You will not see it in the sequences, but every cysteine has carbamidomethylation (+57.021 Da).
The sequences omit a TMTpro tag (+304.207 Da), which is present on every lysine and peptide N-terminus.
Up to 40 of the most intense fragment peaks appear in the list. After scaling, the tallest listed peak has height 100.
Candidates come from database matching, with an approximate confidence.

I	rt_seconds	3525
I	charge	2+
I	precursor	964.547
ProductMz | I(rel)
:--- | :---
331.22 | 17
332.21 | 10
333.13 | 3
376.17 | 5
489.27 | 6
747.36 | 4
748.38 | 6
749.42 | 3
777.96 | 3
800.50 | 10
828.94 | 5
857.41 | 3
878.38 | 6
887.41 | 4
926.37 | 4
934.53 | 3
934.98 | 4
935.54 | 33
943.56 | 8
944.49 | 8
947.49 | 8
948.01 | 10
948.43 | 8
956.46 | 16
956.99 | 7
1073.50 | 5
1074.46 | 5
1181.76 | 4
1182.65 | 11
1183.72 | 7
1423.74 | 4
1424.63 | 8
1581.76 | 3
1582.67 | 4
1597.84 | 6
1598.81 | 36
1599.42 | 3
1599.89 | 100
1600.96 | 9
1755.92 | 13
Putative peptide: ALPNRPVEISTDGVR (fairly high)
Molecular formula: C77[13C]7H143N23[15N]2O26
Calculated mass: 1927.0812 Da
Backbone bonds with an ion: 4 of 14
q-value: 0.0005
Measured neutral mass: 1927.079 Da
Order not shown by the fragments: P3-E8, I9-D12, G13-R15
Labelled peaks: 331.22 (y3) | 376.17 (b1) | 489.27 (b2) | 747.36 (y7) | 935.54 (b6-H2O) | 956.46 (prec-NH3²⁺) | 1181.76 (b8) | 1597.84 (b12)

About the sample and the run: The sample under study is from Streptomyces formicae. Sample details: material: whole-cell biomass; medium: SFM agar; time: 5 days growth. Proteins were subjected to digestion with trypsin. Spectra were recorded on Orbitrap Eclipse using CID fragmentation. Fragment masses are of low resolution, good to about 0.5 m/z.